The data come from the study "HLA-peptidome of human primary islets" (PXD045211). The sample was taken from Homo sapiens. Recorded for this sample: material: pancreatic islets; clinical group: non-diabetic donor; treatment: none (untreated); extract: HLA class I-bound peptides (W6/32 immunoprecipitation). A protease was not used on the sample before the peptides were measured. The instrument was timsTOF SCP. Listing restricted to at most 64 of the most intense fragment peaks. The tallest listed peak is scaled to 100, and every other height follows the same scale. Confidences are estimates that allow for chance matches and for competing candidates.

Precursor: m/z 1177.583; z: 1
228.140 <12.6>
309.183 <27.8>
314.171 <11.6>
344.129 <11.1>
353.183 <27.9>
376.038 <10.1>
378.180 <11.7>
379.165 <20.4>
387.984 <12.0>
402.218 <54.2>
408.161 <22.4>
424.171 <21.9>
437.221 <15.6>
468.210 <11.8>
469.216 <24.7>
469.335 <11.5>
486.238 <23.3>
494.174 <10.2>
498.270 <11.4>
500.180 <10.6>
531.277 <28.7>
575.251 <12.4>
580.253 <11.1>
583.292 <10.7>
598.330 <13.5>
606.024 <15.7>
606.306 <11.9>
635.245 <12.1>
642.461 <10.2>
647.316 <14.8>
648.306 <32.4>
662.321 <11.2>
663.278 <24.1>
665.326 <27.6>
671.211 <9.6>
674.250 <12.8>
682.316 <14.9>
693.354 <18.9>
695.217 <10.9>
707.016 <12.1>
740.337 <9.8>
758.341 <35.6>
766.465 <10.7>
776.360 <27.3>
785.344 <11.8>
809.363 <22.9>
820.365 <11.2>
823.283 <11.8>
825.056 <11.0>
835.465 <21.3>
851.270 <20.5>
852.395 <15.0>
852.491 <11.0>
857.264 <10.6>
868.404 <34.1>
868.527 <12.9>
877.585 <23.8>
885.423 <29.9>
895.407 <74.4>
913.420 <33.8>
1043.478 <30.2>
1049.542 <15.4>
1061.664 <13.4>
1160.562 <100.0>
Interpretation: QLQDYQHFV
How sure: 99%
Modifications: none
Molecular formula: C54H76N14O16
Bonds covered: 5 of 8
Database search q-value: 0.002
Precursor neutral mass: 1176.576 Da
Stretches of unproven order: L2-D4, F8-V9
Peaks accounted for: 402.218 = y3+; 693.354 = y5+; 1049.542 = y8+; 648.306 = b5+; 776.360 = b6+; 913.420 = b7+; 468.210 = b4-NH3+; 758.341 = b6-H2O+; 895.407 = b7-H2O+; 1043.478 = b8-NH3+; 885.423 = a7+; 1160.562 = parent-NH3+